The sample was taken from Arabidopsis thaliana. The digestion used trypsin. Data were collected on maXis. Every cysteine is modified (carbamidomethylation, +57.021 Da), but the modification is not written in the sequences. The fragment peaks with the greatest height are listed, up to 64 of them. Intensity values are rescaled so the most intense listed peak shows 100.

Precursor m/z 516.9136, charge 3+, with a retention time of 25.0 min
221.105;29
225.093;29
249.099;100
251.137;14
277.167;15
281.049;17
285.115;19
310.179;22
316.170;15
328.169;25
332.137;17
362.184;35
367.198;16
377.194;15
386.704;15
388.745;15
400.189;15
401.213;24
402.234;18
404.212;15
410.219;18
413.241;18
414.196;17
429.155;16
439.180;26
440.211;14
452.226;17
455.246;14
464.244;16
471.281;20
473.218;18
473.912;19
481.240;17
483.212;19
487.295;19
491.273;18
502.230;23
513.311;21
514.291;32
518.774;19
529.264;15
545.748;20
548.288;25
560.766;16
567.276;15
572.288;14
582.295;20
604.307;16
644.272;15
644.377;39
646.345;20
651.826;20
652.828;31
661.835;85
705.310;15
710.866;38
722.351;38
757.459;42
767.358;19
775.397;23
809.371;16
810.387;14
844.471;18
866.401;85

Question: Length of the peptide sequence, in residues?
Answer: 14 amino acid residues.

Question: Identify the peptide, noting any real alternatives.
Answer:
- [Gln->pyro-Glu]-QHLPSHGSSSFPER (99%)

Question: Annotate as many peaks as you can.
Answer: 249.099 -> b2+, 866.401 -> y8+, 722.351 -> y6+, 362.184 -> b3+, 221.105 -> a2+, 548.288 -> y4+, 401.213 -> y3+, 502.230 -> y9++, 545.748 -> y10++, 414.196 -> b8++, 809.371 -> y7+, 705.310 -> y6-NH3+

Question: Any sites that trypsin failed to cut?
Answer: No.

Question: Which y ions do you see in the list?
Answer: y3, y4, y6, y7, y8, y9 and y10.

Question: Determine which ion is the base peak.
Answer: m/z 249.099 is labelled b2+, which refers to the first 2 residues (QH), charge 1+.

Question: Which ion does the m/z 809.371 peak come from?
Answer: Ion: y7+. m/z: 809.371. Corresponds to the last 7 residues (SSSFPER), charge 1+.